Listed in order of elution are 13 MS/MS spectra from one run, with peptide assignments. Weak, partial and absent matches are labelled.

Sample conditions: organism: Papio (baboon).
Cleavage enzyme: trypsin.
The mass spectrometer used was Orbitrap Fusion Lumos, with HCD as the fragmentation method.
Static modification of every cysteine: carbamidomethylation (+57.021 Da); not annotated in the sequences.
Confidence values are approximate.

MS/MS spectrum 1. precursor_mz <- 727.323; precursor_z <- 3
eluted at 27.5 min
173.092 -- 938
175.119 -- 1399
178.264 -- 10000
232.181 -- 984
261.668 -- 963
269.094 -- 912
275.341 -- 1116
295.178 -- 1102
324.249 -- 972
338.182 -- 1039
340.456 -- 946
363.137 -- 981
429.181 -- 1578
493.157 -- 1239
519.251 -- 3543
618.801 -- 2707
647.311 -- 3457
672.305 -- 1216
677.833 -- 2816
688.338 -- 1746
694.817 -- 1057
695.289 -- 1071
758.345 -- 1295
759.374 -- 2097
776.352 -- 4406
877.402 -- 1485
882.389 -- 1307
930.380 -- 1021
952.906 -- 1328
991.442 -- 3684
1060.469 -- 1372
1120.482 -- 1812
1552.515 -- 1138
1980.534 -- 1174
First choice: MKPAMETAAEENTEQSQER (confidence 0.90)
PTMs: none
Calculated monoisotopic mass: 2178.9521 Da
Interpreted peaks: 175.119 (y1 +R) | 519.251 (y4 +SQE) | 647.311 (y5 +Q) | 776.352 (y6 +E) | 877.402 (y7 +T) | 991.442 (y8 +N) | 1120.482 (y9 +E) | 1060.469 (b10) | 758.345 (y6-H2O) | 429.181 (int(PAME))

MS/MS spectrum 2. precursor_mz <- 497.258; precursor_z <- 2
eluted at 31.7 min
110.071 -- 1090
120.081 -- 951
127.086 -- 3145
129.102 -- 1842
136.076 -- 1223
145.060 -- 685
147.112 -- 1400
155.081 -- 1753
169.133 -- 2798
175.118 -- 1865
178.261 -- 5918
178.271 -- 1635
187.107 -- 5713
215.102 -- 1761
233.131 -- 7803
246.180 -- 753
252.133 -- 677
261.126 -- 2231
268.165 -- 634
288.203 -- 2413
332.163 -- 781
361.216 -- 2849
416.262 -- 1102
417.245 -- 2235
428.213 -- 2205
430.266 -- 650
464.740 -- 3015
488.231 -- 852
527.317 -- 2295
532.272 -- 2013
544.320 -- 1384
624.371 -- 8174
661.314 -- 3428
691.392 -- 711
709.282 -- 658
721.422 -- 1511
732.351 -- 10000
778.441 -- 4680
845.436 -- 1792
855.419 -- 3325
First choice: SGASFQGALR (confidence 0.90)
PTMs: none
Calculated monoisotopic mass: 992.5039 Da
Interpreted peaks: 175.118 (y1 +R) | 288.203 (y2 +L) | 416.262 (y4 +GA) | 544.320 (y5 +Q) | 691.392 (y6 +F) | 145.060 (b2 +SG) | 120.081 (imm. F)
Probably co-isolated: M(+15.99)LAEDELR [z=2] - 261.126 (b2) | 332.163 (b3) | 417.245 (y3) | 532.272 (y4) | 661.314 (y5) | 732.351 (y6) | 845.436 (y7)

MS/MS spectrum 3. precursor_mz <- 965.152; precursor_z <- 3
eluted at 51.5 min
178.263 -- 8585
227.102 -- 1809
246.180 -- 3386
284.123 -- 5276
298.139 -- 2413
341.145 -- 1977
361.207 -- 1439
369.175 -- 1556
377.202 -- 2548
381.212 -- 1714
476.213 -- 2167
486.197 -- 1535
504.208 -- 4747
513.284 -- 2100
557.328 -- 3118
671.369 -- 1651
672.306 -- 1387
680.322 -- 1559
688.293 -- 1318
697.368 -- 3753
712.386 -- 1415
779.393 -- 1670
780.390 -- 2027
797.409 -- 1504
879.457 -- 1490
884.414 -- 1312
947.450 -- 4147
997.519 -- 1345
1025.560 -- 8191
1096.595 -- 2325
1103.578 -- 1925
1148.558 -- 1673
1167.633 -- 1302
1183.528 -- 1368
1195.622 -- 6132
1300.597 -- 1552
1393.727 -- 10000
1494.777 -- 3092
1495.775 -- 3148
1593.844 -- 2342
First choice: YGPGEPSPVSETVVTPEAAPEKNPVDVK (confidence 0.90)
PTMs: none
Calculated monoisotopic mass: 2892.4393 Da
Interpreted peaks: 246.180 (y2 +VK) | 361.207 (y3 +D) | 557.328 (y5 +PV) | 671.369 (y6 +N) | 1025.560 (y9 +PEK) | 513.284 (y9^2+) | 1096.595 (y10 +A) | 1167.633 (y11 +A) | 1393.727 (y13 +PE) | 697.368 (y13^2+) | 1494.777 (y14 +T) | 1593.844 (y15 +V) | 1103.578 (y21^2+) | 1195.622 (y23^2+ +PS) | 504.208 (b5) | 688.293 (b7 +PS) | 884.414 (b9 +PV) | 1300.597 (b13) | 486.197 (b5-H2O) | 1183.528 (b12-H2O) | 476.213 (a5) | 227.102 (int(EP)) | 284.123 (int(PGE)) | 298.139 (int(PEA)) | 341.145 (int(GPGE)) | 369.175 (int(PEAA)) | 381.212 (int(PSPV)) | 1495.775 (y14 iso1)

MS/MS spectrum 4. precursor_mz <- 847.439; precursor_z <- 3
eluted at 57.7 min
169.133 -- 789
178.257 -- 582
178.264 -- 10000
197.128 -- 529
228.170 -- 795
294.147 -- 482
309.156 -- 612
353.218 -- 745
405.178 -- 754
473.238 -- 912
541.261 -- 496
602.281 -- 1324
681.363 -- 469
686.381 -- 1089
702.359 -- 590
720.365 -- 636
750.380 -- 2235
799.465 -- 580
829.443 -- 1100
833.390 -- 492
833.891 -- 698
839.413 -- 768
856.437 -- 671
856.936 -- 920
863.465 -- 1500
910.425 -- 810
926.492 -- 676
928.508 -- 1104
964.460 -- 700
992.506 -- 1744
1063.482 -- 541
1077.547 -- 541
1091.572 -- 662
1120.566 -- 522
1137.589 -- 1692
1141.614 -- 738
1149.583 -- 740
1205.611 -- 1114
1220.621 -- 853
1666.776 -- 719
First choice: VKPVFEEPPNPTNVEISLQQM(+15.99)K (confidence 0.90)
PTMs: oxidation on M21
Calculated monoisotopic mass: 2539.2992 Da
Interpreted peaks: 294.147 (y2 +M(+15.99)K) | 750.380 (y6) | 863.465 (y7 +I) | 992.506 (y8 +E) | 1091.572 (y9 +V) | 1205.611 (y10 +N) | 702.359 (y12^2+ +PT) | 856.437 (y15^2+ +PPN) | 228.170 (b2 +VK) | 829.443 (b7) | 926.492 (b8 +P) | 1137.589 (b10 +PN) | 839.413 (b15^2+) | 405.178 (y3-NH3) | 686.381 (y6-CH4SO) | 799.465 (y7-CH4SO) | 928.508 (y8-CH4SO) | 1141.614 (y10-CH4SO) | 1120.566 (b10-NH3) | 309.156 (int(PPN)) | 473.238 (int(PVFE)) | 541.261 (int(PTNVE)) | 602.281 (int(PVFEE)) | 856.936 (y15^2+ iso1)

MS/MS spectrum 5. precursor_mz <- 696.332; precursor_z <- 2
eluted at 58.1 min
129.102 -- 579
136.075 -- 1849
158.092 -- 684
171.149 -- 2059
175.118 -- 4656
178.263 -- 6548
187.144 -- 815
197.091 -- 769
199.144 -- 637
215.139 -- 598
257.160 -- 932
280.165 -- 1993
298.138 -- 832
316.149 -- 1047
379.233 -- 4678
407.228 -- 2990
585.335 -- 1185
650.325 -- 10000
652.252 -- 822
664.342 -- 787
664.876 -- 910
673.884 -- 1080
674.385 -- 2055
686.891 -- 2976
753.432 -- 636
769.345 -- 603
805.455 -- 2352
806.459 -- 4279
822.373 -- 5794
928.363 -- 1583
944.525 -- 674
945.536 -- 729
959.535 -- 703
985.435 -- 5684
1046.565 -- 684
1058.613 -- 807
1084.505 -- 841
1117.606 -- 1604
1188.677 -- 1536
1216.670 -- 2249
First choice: (-17.03)-QPVVYGDPYQSR (confidence 0.90)
PTMs: cyclisation to pyroglutamate on the N-terminus
Calculated monoisotopic mass: 1390.6517 Da
Interpreted peaks: 175.118 (y1 +R) | 650.325 (y5) | 822.373 (y7 +GD) | 985.435 (y8 +Y) | 1084.505 (y9 +V) | 407.228 (b4) | 158.092 (y1-NH3) | 280.165 (a3) | 379.233 (a4) | 171.149 (int(VV-CO)) | 199.144 (int(VV)) | 136.075 (imm. Y)

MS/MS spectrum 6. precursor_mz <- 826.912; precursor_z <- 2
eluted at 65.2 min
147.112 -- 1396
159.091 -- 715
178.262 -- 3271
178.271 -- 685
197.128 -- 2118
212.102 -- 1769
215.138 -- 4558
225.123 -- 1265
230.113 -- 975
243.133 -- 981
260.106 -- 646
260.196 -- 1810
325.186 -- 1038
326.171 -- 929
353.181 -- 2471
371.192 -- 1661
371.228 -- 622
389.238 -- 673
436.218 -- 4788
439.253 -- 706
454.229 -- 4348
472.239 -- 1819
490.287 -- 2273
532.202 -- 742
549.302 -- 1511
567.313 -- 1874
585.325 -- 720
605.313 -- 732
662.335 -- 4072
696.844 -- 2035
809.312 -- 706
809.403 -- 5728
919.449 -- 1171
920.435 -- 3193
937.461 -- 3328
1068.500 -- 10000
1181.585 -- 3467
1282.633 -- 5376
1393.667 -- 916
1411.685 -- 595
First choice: EIQTLMQFGDTEIK (confidence 0.99)
PTMs: none
Calculated monoisotopic mass: 1651.8127 Da
Interpreted peaks: 147.112 (y1 +K) | 260.196 (y2 +I) | 389.238 (y3 +E) | 490.287 (y4 +T) | 605.313 (y5 +D) | 662.335 (y6 +G) | 809.403 (y7 +F) | 937.461 (y8 +Q) | 1068.500 (y9 +M) | 1181.585 (y10 +L) | 1282.633 (y11 +T) | 243.133 (b2 +EI) | 371.192 (b3 +Q) | 472.239 (b4 +T) | 585.325 (b5 +L) | 371.228 (y3-H2O) | 919.449 (y8-H2O) | 920.435 (y8-NH3) | 1393.667 (y12-NH3) | 696.844 (y12-H2O^2+) | 225.123 (b2-H2O) | 353.181 (b3-H2O) | 454.229 (b4-H2O) | 567.313 (b5-H2O) | 215.138 (a2) | 212.102 (int(QT-H2O)) | 230.113 (int(QT)) | 260.106 (int(MQ))

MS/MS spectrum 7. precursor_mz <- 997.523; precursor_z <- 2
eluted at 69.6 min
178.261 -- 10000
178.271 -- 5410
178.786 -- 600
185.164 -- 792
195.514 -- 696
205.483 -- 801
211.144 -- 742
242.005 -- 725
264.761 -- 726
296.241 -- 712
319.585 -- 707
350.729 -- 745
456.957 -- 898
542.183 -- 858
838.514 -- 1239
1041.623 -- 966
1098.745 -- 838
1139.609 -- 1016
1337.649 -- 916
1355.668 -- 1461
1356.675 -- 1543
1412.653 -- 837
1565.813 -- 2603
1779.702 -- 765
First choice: VLDTPLSEGDEPATLLAPR (confidence 0.60)
Interpreted peaks: 838.514 (y8) | 1139.609 (y11 +GDE) | 1355.668 (y13 +SE) | 1565.813 (y15 +PL) | 1337.649 (y13-H2O) | 185.164 (a2) | 1356.675 (y13 iso1)

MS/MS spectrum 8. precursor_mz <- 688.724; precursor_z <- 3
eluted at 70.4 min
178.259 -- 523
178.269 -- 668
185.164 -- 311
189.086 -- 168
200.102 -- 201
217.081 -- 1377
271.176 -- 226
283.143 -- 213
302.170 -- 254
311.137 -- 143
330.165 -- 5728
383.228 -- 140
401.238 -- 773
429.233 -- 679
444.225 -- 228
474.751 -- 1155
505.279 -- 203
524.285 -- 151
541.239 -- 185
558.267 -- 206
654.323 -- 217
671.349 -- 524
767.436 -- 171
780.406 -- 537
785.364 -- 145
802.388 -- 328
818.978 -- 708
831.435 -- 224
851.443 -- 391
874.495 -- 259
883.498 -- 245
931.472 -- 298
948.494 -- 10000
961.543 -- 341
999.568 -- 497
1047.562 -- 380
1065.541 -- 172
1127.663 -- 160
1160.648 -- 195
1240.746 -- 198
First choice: AAGVEPDAILKPELLSAIEK (confidence 0.90)
PTMs: none
Calculated monoisotopic mass: 2063.1514 Da
Interpreted peaks: 999.568 (y9) | 1127.663 (y10 +K) | 1240.746 (y11 +L) | 818.978 (y15^2+) | 883.498 (y16^2+ +E) | 961.543 (y18^2+ +GV) | 200.102 (b3 +AAG) | 874.495 (y16-H2O^2+)

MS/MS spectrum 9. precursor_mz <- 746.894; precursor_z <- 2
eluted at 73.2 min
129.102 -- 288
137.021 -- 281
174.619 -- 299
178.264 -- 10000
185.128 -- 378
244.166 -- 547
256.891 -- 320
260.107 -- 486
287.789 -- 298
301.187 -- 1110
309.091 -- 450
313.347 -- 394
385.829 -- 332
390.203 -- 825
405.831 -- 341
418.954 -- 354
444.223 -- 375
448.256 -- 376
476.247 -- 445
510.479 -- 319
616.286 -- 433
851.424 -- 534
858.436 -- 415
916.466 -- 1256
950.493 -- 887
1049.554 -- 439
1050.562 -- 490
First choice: ALMQVVDFLSQNK (confidence 0.90)
PTMs: none
Calculated monoisotopic mass: 1491.7755 Da
Interpreted peaks: 476.247 (y4) | 851.424 (y7 +DFL) | 950.493 (y8 +V) | 1049.554 (y9 +V) | 185.128 (b2 +AL) | 444.223 (b4 +MQ) | 129.102 (y1-H2O) | 1050.562 (y9 iso1)

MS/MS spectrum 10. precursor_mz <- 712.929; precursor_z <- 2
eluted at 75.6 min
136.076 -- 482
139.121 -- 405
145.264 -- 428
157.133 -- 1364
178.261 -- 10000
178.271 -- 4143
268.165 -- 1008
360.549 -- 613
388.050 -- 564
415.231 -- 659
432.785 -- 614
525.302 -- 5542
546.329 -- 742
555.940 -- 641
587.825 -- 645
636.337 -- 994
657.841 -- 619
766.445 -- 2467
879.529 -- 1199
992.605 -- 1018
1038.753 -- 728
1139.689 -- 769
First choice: ALTFLLLQPPSPK (confidence 0.90)
PTMs: none
Calculated monoisotopic mass: 1423.8439 Da
Interpreted peaks: 525.302 (y5) | 766.445 (y7 +LQ) | 879.529 (y8 +L) | 992.605 (y9 +L) | 1139.689 (y10 +F) | 546.329 (b5) | 636.337 (y6-NH3) | 268.165 (b3-H2O) | 415.231 (b4-H2O) | 157.133 (a2)

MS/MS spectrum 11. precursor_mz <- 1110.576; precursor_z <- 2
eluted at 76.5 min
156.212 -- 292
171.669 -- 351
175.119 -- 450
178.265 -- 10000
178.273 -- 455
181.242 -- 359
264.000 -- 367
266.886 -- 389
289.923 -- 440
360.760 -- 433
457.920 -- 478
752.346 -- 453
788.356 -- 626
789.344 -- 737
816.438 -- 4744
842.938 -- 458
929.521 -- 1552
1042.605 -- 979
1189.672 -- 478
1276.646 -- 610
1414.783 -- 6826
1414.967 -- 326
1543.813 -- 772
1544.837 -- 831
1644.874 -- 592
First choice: LGYAGNTEPQFIIPSCIAIR (confidence 0.90)
PTMs: only the fixed ones
Calculated monoisotopic mass: 2219.1409 Da
Interpreted peaks: 175.119 (y1 +R) | 816.438 (y7) | 929.521 (y8 +I) | 1042.605 (y9 +I) | 1189.672 (y10 +F) | 1414.783 (y12 +PQ) | 1543.813 (y13 +E) | 1644.874 (y14 +T) | 788.356 (b8-H2O) | 789.344 (b8-NH3)

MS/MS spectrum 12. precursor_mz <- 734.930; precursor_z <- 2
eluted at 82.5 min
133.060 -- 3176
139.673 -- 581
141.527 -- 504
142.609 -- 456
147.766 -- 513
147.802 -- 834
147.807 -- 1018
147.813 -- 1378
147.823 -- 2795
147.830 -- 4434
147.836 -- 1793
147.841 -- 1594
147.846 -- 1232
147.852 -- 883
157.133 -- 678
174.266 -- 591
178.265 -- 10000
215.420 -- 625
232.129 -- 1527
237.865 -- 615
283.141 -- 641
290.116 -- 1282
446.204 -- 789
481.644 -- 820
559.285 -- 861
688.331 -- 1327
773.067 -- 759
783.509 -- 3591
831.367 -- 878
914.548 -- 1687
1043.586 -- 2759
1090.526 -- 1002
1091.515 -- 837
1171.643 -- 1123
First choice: ALLQEMPLTALLR (confidence 0.90)
PTMs: none
Calculated monoisotopic mass: 1467.8483 Da
Interpreted peaks: 783.509 (y7) | 914.548 (y8 +M) | 1043.586 (y9 +E) | 1171.643 (y10 +Q) | 157.133 (a2)

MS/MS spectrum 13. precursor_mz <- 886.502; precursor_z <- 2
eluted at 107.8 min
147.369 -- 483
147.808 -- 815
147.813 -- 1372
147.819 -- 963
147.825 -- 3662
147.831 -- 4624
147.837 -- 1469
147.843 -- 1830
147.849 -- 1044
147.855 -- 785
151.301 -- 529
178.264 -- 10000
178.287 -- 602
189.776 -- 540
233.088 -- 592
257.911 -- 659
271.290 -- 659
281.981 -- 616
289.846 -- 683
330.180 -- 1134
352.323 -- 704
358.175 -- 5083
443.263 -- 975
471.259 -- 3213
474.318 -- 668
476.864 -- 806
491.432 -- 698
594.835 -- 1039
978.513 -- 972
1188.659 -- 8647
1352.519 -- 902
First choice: (-17.03)-QFVLIPIGSLSWTTVK (confidence 0.90)
PTMs: cyclisation to pyroglutamate on the N-terminus
Calculated monoisotopic mass: 1770.9920 Da
Interpreted peaks: 1188.659 (y11) | 594.835 (y11^2+) | 358.175 (b3 +(-17.03)-QFV) | 471.259 (b4 +L) | 330.180 (a3) | 443.263 (a4)